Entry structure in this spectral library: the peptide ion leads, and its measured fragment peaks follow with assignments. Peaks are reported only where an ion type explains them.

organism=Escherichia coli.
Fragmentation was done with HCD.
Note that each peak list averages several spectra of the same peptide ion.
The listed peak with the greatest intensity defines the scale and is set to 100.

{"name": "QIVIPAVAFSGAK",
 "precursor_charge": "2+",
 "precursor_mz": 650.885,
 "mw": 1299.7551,
 "peakList": [[101.071, 8, "a1"], [120.081, 11, "immonium F"], [129.066, 10, "int. GA"], [129.102, 16, "y1-H2O"], [214.155, 37, "a2"], [224.140, 16, "b2-H2O"], [242.150, 27, "b2"], [323.208, 24, "b3-H2O"], [324.191, 14, "b3-NH3"], [341.219, 23, "b3"], [424.237, 14, "y9++"], [436.292, 9, "b4-H2O"], [509.276, 10, "y5"], [580.310, 10, "y6"], [641.879, 13, "prec-H2O++"], [679.376, 8, "y7"], [829.455, 9, "y9-H2O"], [830.457, 9, "y9-H2O isotope"], [847.467, 100, "y9"], [943.534, 8, "y10-NH3"], [960.552, 18, "y10"], [1059.620, 26, "y11"]]}
Confidence: 0.99

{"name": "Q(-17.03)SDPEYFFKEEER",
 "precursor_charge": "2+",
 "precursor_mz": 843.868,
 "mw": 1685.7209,
 "peakList": [[120.081, 21, "immonium F"], [136.076, 48, "immonium Y"], [171.077, 11, "a2"], [175.119, 41, "y1"], [199.108, 25, "int. PE-CO"], [227.103, 100, "int. PE"], [304.162, 39, "y2"], [390.167, 24, "int. PEY"], [411.151, 31, "b4"], [433.206, 17, "y3"], [540.195, 44, "b5"], [562.248, 28, "y4"], [574.276, 17, "y8++"], [687.323, 64, "y10++"], [690.343, 38, "y5"], [703.259, 12, "b6"], [837.411, 63, "y6"], [984.480, 79, "y7"], [1147.544, 47, "y8"], [1276.588, 12, "y9"]]}
Confidence: 0.99

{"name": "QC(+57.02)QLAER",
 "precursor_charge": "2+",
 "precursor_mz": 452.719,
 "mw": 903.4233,
 "peakList": [[84.045, 38, "immonium E-H2O"], [86.097, 46, "immonium L/I"], [101.071, 41, "a1"], [102.055, 11, "immonium E"], [112.087, 10, "immonium R-NH3"], [158.092, 12, "y1-NH3"], [175.119, 82, "y1"], [271.086, 12, "b2-H2O"], [272.070, 35, "b2-NH3"], [289.097, 14, "b2"], [299.669, 10, "y5-H2O++"], [304.161, 23, "y2"], [375.199, 72, "y3"], [400.129, 24, "b3-NH3"], [443.714, 100, "prec-H2O++"], [488.283, 35, "y4"], [599.314, 16, "y5-NH3"], [616.341, 29, "y5"]]}
Confidence: 0.99

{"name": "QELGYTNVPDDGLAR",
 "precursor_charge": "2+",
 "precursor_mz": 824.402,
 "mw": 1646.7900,
 "peakList": [[136.075, 100, "immonium Y"], [175.119, 64, "y1"], [230.113, 27, "a2"], [240.097, 35, "b2-H2O"], [258.108, 28, "b2"], [411.187, 21, "b4-NH3"], [416.261, 76, "y4"], [531.289, 37, "y5"], [646.314, 30, "y6"], [743.366, 81, "y7"], [956.482, 17, "y9"], [1057.523, 37, "y10"], [1277.612, 30, "y12"]]}
Confidence: 0.99